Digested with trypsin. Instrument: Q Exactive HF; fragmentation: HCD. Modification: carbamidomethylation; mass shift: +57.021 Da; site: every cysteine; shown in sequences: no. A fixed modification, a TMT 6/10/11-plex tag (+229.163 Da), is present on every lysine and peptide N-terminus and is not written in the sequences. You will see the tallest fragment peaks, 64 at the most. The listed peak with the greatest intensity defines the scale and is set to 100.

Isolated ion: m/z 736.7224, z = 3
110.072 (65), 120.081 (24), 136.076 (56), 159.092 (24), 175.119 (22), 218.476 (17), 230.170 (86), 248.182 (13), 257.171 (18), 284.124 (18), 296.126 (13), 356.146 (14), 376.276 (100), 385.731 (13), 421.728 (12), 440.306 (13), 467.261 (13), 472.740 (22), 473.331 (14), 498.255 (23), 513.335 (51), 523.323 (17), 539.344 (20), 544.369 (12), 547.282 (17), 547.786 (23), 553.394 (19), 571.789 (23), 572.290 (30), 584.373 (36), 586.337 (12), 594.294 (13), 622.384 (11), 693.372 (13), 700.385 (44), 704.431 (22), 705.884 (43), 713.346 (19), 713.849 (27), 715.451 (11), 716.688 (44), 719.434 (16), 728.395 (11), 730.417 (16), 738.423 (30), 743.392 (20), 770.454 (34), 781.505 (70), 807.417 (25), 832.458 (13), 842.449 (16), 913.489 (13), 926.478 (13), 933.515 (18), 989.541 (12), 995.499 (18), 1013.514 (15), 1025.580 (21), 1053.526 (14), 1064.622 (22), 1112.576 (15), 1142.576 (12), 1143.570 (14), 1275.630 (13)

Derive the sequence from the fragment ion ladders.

Since the precursor at m/z 736.7224 has charge 3+, its neutral mass is 2207.145 Da.

Beginning at water plus a proton (19.018), read the y ions from the C-terminus:
y1 376.276: +357.258 = K(+229.16)
y2 513.335: +137.059 = H
y3 584.373: +71.038 = A
y4 770.454: +186.081 = W
y5 933.515: +163.061 = Y
Between the last y ion and the whole peptide (MH+): 1274.64 = a gap of unknown composition

b series (read from the N-terminus; start 1.007, a proton):
b? 586.337: +585.330 = a gap of unknown composition
b? 700.385: +114.048 = N
b? 926.478: +226.093 = possibly E + P
b? 1013.514: +87.036 = S
b? 1112.576: +99.062 = V
b? 1275.630: +163.054 = Y

Partial sequence: [585.330 Da]N[226.093 Da]SVYYWAHK.

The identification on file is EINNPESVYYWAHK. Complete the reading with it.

Gap 585.330 -> (+229.16)-EIN (585.333)
Gap 226.093 -> PE (226.095)
The peptide's calculated mass is 2207.142 Da.

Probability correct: 99%
Annotated peaks:
ion	m/z
imm(H)	110.072
imm(Y)	136.076
imm(W)	159.092
intact tag	230.170
y2 2+	257.171
y1	376.276
y4 2+	385.731
y5 2+	467.261
y2	513.335
y3	584.373
b3	586.337
b4	700.385
y4	770.454
b6	926.478
y5	933.515
b7-H2O	995.499
b7	1013.514
b8	1112.576
b9	1275.630